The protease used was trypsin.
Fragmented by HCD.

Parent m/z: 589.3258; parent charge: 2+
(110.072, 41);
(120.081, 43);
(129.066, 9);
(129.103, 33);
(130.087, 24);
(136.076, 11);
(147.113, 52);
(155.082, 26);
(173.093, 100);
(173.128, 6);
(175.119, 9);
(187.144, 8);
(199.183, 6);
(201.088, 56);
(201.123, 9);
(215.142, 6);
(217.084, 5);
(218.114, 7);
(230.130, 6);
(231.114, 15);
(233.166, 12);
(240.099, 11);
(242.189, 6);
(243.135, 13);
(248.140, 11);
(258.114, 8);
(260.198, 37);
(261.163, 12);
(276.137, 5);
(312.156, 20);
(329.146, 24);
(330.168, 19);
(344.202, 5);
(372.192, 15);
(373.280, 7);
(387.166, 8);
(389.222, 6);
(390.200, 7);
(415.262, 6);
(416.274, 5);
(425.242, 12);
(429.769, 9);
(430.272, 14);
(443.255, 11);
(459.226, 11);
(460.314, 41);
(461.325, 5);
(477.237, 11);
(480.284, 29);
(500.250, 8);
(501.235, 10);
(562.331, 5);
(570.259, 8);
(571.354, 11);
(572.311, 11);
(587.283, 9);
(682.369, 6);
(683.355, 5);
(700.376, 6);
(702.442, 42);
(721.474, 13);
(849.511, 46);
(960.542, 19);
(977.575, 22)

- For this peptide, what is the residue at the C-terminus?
  It is lysine (K).

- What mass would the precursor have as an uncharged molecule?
  The expression (m/z − 1.00728) × 2 evaluates to 1176.637 Da.

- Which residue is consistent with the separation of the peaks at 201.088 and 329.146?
  The peaks are 128.058 apart, matching glutamine (Q) with residue mass 128.059.

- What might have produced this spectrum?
  AEQFLESIIK (confidence 99%)

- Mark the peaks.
  120.081 Imm-F; 129.103 y(1)-H2O; 130.087 y(1)-NH3; 147.113 y(1); 173.093 a(2); 173.128 internal SI-CO; 201.088 b(2); 201.123 internal SI; 215.142 internal LE-CO; 217.084 internal ES; 233.166 internal FL-CO; 242.189 y(2)-H2O; 243.135 internal LE; 248.140 internal QF-CO; 260.198 y(2); 261.163 internal FL; 276.137 internal QF; 312.156 internal LES-H2O; 329.146 b(3); 330.168 internal LES; 373.280 y(3); 389.222 internal QFL; 443.255 internal LESI; 460.314 y(4); 477.237 internal FLES; 480.284 y(8)-H2O++; 702.442 y(6); 849.511 y(7); 960.542 y(8)-NH3; 977.575 y(8)

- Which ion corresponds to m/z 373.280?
  The signal at m/z 373.280 is annotated y(3): the last 3 residues (IIK), charge 1+.

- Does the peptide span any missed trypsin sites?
  None present.